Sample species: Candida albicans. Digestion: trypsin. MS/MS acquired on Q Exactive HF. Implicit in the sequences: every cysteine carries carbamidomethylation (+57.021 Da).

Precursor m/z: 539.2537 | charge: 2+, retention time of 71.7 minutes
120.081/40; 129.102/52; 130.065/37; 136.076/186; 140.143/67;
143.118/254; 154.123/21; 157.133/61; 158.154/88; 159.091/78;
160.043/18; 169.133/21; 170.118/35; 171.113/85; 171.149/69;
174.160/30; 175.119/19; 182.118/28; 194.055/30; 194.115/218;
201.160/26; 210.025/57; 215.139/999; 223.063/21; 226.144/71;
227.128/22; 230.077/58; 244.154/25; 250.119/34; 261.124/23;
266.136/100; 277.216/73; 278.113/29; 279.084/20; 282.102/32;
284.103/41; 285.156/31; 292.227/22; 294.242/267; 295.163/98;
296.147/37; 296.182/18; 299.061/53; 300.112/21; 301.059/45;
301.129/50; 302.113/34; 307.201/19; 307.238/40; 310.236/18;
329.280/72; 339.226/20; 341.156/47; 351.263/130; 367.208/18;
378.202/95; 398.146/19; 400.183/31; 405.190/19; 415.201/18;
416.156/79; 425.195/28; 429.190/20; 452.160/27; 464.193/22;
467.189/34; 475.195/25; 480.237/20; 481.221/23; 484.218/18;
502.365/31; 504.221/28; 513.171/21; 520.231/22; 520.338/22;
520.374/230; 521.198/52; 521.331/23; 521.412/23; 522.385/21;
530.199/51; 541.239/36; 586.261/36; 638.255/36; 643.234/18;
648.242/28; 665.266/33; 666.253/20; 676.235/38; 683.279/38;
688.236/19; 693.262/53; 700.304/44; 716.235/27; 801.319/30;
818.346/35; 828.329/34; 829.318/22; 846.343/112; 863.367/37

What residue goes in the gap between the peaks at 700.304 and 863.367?
gap=163.063; residue=tyrosine (Y); residue mass=163.063

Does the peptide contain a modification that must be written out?
No, there is none to report.

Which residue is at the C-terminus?
It is valine (V).

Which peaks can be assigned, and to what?
215.139 (y2 +PV), 378.202 (y3 +Y), 171.113 (b2 +GL), 285.156 (b3 +N), 400.183 (b4 +D), 586.261 (b5 +W), 700.304 (b6 +N), 863.367 (b7 +Y), 683.279 (b6-NH3), 846.343 (b7-NH3), 143.118 (a2), 416.156 (NDW internal), 464.193 (WNY internal), 530.199 (NDWN internal), 136.076 (Imm-Y), 159.091 (Imm-W)

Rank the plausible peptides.
GLNDWNYPV, 98%

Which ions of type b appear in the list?
b2, b3, b4, b5, b6 and b7.